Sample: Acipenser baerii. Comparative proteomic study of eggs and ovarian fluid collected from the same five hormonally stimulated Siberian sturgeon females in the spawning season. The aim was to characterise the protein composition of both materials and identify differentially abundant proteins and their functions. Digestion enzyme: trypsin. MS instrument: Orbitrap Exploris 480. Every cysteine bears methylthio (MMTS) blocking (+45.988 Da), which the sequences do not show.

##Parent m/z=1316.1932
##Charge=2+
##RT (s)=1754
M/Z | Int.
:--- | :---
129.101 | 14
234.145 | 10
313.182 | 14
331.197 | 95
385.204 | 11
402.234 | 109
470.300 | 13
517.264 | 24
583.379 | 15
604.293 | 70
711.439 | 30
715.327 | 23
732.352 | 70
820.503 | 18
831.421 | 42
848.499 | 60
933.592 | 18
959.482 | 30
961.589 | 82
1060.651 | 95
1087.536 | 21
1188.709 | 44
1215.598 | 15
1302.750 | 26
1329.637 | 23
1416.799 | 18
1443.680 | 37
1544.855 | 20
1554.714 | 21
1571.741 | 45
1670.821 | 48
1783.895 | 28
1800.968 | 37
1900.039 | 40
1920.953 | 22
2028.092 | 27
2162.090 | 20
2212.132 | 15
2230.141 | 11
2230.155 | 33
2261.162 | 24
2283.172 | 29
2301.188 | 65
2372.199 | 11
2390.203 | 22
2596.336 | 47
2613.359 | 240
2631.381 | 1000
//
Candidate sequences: {"IKEVLQHLVQNNQQQVQSDAPSK": 0.99}
PTMs: none
Formula: C112H187N35O38
Calculated mass: 2630.3776 Da
Backbone bonds with an ion: 20 of 22
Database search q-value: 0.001
Neutral mass: 2630.372 Da
Order not shown by the fragments: I1-K2, S22-K23
Labelled peaks:
m/z 129.101: y1-H2O
m/z 234.145: y2
m/z 331.197: y3
m/z 385.204: y4-NH3
m/z 402.234: y4
m/z 470.300: b4
m/z 517.264: y5
m/z 583.379: b5
m/z 604.293: y6
m/z 711.439: b6
m/z 715.327: y7-NH3
m/z 732.352: y7
m/z 820.503: a7
m/z 831.421: y8
m/z 848.499: b7
m/z 933.592: a8
m/z 959.482: y9
m/z 961.589: b8
m/z 1060.651: b9
m/z 1087.536: y10
m/z 1188.709: b10
m/z 1215.598: y11
m/z 1302.750: b11
m/z 1329.637: y12
m/z 1416.799: b12
m/z 1443.680: y13
m/z 1544.855: b13
m/z 1554.714: y14-NH3
m/z 1571.741: y14
m/z 1670.821: y15
m/z 1783.895: y16
m/z 1800.968: b15
m/z 1900.039: b16
m/z 1920.953: y17
m/z 2028.092: b17
m/z 2162.090: y19
m/z 2212.132: b19-H2O
m/z 2230.155: b19
m/z 2261.162: y20
m/z 2283.172: b20-H2O
m/z 2301.188: b20
m/z 2372.199: y21-H2O
m/z 2390.203: y21
m/z 2631.381: p